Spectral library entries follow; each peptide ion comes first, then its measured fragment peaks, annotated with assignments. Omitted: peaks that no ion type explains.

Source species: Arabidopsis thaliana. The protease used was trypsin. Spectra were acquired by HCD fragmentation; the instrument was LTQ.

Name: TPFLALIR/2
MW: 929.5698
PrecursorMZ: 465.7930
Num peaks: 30
120.081 72 imm F
157.133 10 int(LA-CO)
158.092 4 y(1)-NH3
171.113 56 a(2)
175.119 34 y(1)
181.097 5 b(2)-H2O
185.129 5 int(LA)
199.108 35 b(2)
217.133 43 int(PF-CO)
233.165 21 int(FL-CO)
245.128 37 int(PF)
261.159 9 int(FL)
271.176 7 y(2)-NH3
288.204 7 y(2)
328.164 7 b(3)-H2O
332.197 4 int(FLA)
346.176 22 b(3)
358.211 8 int(PFL)
384.260 3 y(3)-NH3
401.288 19 y(3)
415.268 64 y(7)^2
429.247 3 int(PFLA)
431.265 3 a(4)
455.295 3 y(4)-NH3
456.787 8 precursor-H2O^2
459.259 4 b(4)
472.324 89 y(4)
585.408 96 y(5)
732.476 100 y(6)
829.529 13 y(7)
Chance of being right: 0.99

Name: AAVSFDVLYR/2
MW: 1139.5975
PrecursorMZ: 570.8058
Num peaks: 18
115.086 27 a(2)
120.081 49 imm F
136.075 13 imm Y
143.081 42 b(2)
175.118 27 y(1)
242.149 18 b(3)
258.144 6 int(AVS)
311.171 6 b(4)-H2O
329.182 6 b(4)
338.179 12 y(2)
350.134 7 int(SFD)
449.200 5 int(VSFD)
451.266 12 y(3)
550.335 29 y(4)
665.360 33 y(5)
812.428 44 y(6)
899.460 100 y(7)
998.523 23 y(8)
Chance of being right: 0.99

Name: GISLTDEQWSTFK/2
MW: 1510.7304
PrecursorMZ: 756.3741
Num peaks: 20
101.071 25 imm Q
120.081 36 imm F
129.102 27 y(1)-H2O
130.086 16 y(1)-NH3
143.118 100 a(2)
147.113 31 y(1)
159.092 20 imm W
171.113 60 b(2)
240.134 48 b(3)-H2O
258.144 53 b(3)
294.180 16 y(2)
353.217 31 b(4)-H2O
395.229 13 y(3)
482.261 31 y(4)
668.340 26 y(5)
796.399 13 y(6)
925.440 13 y(7)
1040.465 31 y(8)
1141.516 60 y(9)
1341.630 20 y(11)
Chance of being right: 0.99